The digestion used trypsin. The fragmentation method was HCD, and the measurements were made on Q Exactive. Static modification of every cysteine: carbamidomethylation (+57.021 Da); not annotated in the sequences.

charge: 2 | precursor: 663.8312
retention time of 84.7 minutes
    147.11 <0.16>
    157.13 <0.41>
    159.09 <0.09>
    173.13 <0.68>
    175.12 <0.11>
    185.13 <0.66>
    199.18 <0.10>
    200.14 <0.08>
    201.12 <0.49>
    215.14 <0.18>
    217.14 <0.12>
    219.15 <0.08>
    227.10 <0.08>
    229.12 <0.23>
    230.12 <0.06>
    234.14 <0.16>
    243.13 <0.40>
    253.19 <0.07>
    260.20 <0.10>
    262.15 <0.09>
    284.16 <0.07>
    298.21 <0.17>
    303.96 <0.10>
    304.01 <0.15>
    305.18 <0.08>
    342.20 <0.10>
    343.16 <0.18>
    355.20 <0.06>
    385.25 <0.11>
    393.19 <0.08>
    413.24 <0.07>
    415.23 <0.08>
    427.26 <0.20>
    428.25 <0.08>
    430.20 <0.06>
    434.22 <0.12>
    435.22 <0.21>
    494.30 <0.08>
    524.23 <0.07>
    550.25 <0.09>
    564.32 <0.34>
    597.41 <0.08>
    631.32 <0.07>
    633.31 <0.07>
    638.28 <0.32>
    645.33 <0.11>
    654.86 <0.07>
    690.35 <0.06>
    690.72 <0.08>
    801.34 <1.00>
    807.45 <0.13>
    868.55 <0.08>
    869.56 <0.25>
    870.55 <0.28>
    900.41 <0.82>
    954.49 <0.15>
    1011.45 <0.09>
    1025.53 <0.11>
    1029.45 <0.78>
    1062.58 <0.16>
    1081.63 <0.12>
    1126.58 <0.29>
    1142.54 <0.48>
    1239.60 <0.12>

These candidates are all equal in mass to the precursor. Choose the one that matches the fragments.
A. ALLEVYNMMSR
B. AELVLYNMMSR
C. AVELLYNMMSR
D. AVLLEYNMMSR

ALLEVYNMMSR, option A.

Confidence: almost certain
Fragment ions: 157.13 [a2+] | 175.12 [y1+] | 185.13 [b2+] | 215.14 [int LE-CO] | 229.12 [int EV] | 243.13 [int LE] | 262.15 [y2+] | 298.21 [b3+] | 342.20 [int LEV] | 393.19 [y3+] | 427.26 [b4+] | 524.23 [y4+] | 638.28 [y5+] | 801.34 [y6+] | 900.41 [y7+] | 1029.45 [y8+] | 1142.54 [y9+]
Probably mixed in: TVTAM(+15.99)DVVYALK (2+, m/z 663.85): 147.11 [y1+] | 201.12 [b2+] | 260.20 [y2+] | 494.30 [y4+] | 954.49 [y8+] | 1025.53 [y9+] | 1126.58 [y10+]